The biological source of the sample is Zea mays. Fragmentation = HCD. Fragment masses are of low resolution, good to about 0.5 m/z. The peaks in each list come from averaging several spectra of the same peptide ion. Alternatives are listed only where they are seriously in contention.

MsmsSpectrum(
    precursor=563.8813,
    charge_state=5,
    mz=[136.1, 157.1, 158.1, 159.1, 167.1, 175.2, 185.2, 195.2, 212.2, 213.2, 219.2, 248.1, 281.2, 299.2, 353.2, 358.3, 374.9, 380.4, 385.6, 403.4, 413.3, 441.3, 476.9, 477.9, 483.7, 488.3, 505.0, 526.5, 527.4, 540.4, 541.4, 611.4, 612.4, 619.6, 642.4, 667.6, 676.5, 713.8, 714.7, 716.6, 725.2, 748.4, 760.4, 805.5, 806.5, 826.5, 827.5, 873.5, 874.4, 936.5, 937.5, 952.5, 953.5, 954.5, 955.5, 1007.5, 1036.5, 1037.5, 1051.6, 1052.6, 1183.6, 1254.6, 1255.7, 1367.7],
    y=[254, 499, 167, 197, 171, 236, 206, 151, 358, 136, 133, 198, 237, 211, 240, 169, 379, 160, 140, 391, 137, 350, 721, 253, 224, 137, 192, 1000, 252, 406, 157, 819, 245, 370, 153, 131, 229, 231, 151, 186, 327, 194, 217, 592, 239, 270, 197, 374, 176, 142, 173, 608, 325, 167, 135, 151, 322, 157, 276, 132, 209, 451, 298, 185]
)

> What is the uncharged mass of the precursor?
That works out to 2814.370 Da: (m/z − 1.00728) × 5.

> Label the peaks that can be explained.
175.2: y1 +R; 441.3: y3 +HE; 540.4: y4 +V; 611.4: y5 +A; 748.4: y6 +H; 374.9: y6^2+; 805.5: y7 +G; 403.4: y7^2+; 952.5: y8 +F; 476.9: y8^2+; 1051.6: y9 +V; 526.5: y9^2+; 619.6: y11^2+ +SV; 676.5: y12^2+ +N; 725.2: y13^2+ +P; 483.7: y13^3+; 248.1: b2 +SC[+57.0215]; 760.4: b6; 873.5: b7 +I; 1036.5: b8 +Y; 1183.6: b9 +F; 1254.6: b10 +A; 1367.7: b11 +L; 157.1: y1-H2O; 136.1: immonium Y; 541.4: y4 13C; 612.4: y5 13C; 806.5: y7 13C; 874.4: b7 13C; 953.5: y8 13C; 1037.5: b8 13C; 1052.6: y9 13C; 1255.7: b10 13C

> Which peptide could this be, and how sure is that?
SC[+57.0215]VFEHIYFALPNSVVFGHAVHER (confidence 99%)

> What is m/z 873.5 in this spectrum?
That's b7 at m/z 873.5, in other words the first 7 residues (SCVFEHI), charge 1+.

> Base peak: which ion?
Assignment for m/z 526.5: y9^2+, i.e. the last 9 residues (VFGHAVHER), charge 2+.

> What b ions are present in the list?
b2, b6, b7, b8, b9, b10 and b11.

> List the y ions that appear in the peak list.
y1, y3, y4, y5, y6, y7, y8, y9, y11, y12 and y13.